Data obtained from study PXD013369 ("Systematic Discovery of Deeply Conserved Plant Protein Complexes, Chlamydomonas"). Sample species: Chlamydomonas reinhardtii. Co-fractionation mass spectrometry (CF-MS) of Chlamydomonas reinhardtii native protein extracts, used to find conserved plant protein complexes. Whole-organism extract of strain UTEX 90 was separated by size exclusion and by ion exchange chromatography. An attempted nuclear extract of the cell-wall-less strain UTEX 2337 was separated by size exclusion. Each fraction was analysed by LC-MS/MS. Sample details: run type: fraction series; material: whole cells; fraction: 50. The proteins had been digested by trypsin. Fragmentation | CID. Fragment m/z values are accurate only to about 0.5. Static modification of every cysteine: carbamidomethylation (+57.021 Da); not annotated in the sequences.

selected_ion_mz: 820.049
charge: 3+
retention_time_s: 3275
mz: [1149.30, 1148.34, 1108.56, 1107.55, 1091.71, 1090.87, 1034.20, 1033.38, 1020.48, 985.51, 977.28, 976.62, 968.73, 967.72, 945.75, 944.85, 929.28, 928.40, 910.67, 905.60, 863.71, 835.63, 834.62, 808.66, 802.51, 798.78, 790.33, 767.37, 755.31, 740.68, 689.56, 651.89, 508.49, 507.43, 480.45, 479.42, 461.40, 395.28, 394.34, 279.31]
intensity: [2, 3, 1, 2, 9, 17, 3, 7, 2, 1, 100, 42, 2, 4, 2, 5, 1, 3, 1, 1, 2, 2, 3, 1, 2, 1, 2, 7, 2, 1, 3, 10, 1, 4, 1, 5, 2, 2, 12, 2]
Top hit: YDDLPEM(ox)AFYMVGGIHEVVEK, possible, 60%; else YDDLPEMAFYM(ox)VGGIHEVVEK, unlikely, 35%
From protein: ATP synthase subunit beta, mitochondrial (ATP2, P38482); Protein positions: 478-498; Protein's organism: Chlamydomonas reinhardtii
Peaks accounted for (first sequence):
b3 394.34
b3 isotope 395.28
a4 479.42
b4 507.43
b4 isotope 508.49
y14(2+) 790.33
y9 967.72
y9 isotope 968.73
y17(2+) 976.62
y18(2+) 1033.38
y19(2+) 1090.87